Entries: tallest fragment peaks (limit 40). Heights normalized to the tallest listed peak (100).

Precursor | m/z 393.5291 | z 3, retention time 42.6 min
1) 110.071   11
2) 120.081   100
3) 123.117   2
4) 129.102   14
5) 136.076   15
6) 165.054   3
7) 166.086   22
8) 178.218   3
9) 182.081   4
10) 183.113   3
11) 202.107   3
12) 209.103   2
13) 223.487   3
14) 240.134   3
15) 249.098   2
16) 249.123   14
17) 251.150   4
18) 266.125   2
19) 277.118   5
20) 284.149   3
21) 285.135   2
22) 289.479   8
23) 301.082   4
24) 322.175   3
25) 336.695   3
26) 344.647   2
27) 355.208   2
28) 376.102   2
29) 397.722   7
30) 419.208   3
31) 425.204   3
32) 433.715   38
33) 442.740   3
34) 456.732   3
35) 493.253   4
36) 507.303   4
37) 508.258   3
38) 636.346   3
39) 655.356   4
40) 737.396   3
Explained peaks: immonium H 110.071, immonium F 120.081, y1 166.086, b7-17^2 425.204, b7^2 433.715, b4 508.258
Peptide matches: {"RHVDRSDFF": 0.85, "something unlisted": 0.15}
Molecular formula: C52H75N17O15 | Precursor mass error: +2.2 ppm | Explained intensity: 55% | Bond coverage: 3 of 8 | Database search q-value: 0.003 | Taxon: Homo sapiens | Measured neutral mass: 1177.565 Da | Residues whose order the peaks leave open: R1-D4, R5-D7

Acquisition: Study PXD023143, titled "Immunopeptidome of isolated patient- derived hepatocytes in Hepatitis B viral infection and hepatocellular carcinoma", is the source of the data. The sample derives from Homo sapiens. Protease: none. Spectra were acquired by HCD fragmentation; the instrument was Orbitrap Fusion Lumos.